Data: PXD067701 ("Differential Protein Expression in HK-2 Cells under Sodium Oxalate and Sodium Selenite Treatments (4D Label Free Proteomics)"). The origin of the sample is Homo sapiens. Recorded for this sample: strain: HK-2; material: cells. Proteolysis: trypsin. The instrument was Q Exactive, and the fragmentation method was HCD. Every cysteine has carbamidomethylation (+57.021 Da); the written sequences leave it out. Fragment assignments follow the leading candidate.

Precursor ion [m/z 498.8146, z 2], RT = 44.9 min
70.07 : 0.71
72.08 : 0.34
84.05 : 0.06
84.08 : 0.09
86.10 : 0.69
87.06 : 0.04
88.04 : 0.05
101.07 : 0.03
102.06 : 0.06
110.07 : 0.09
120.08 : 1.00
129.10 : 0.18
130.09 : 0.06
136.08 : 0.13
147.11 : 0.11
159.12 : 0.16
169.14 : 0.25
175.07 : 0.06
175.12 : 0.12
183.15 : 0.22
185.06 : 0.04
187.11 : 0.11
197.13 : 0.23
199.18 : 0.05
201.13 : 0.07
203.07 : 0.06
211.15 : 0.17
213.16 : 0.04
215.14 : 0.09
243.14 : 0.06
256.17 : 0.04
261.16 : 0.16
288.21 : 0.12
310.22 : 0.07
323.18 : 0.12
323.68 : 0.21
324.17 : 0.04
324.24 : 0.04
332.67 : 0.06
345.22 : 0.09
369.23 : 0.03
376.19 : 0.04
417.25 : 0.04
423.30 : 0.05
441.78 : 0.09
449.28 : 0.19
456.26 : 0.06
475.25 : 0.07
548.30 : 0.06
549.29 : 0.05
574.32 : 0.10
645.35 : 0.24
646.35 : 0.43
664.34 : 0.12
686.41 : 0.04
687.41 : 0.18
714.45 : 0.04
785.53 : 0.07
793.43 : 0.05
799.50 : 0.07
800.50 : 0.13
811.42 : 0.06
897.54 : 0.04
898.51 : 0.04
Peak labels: 70.07 = immonium P | 72.08 = immonium V | 84.08 = immonium K-17 | 86.10 = immonium L/I | 87.06 = immonium N | 88.04 = immonium D | 129.10 = y1-18 | 130.09 = y1-17 | 147.11 = y1 | 169.14 = a2 | 197.13 = b2 | 261.16 = y2 | 310.22 = b3 | 376.19 = y3 | 423.30 = b4 | 449.28 = y8(2+) | 574.32 = y5 | 687.41 = y6 | 800.50 = y7
Ranking:
  VPLLVVDNK (prob. 99%)
Mods: none
Elemental formula: C46H81N11O13
Calculated monoisotopic mass: 995.6015 Da
Precursor mass error: +13.1 ppm
Share of listed intensity explained: 43%
Bond coverage: 7 of 8
From protein: Coatomer subunit alpha (COPA, P53621)
Organism: Homo sapiens
Order not shown by the fragments: none